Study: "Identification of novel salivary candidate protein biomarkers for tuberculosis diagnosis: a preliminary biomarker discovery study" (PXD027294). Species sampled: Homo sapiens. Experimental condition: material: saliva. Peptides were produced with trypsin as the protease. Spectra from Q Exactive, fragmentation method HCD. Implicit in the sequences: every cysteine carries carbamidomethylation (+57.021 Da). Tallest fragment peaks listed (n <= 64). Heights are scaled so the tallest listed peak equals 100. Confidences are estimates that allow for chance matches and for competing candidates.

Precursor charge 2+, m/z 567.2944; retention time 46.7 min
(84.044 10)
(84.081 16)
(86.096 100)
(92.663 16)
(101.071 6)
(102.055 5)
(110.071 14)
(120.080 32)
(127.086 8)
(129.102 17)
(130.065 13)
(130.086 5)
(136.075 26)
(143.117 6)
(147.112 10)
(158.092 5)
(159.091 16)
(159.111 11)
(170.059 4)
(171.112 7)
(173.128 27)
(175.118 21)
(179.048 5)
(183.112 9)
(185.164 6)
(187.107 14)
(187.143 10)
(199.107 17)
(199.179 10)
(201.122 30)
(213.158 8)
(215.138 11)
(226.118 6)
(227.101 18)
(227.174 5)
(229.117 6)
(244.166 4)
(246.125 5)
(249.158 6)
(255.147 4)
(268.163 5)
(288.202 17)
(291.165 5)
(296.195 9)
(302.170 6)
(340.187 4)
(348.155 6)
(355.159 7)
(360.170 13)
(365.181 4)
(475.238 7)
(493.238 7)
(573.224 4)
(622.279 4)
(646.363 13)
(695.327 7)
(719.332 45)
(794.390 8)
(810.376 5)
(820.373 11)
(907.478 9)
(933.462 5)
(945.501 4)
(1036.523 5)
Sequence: PELVYEDLR
Confidence: firm, 99%
Modifications: none
Formula: C51H80N12O17
Calculated monoisotopic mass: 1132.5764 Da
Precursor error: -1.9 ppm
Backbone bonds with an ion: 6 of 8
From protein: Polymeric immunoglobulin receptor (PIGR, P01833)
Measured neutral mass: 1132.574 Da
Annotated peaks:
175.118: y1 +R
288.202: y2 +L
695.327: y5 +YED
794.390: y6 +V
907.478: y7 +L
1036.523: y8 +E
227.101: b2 +PE
340.187: b3 +L
158.092: y1-NH3
199.107: a2
84.044: Imm-E-H2O
86.096: Imm-L/I
102.055: Imm-E
136.075: Imm-Y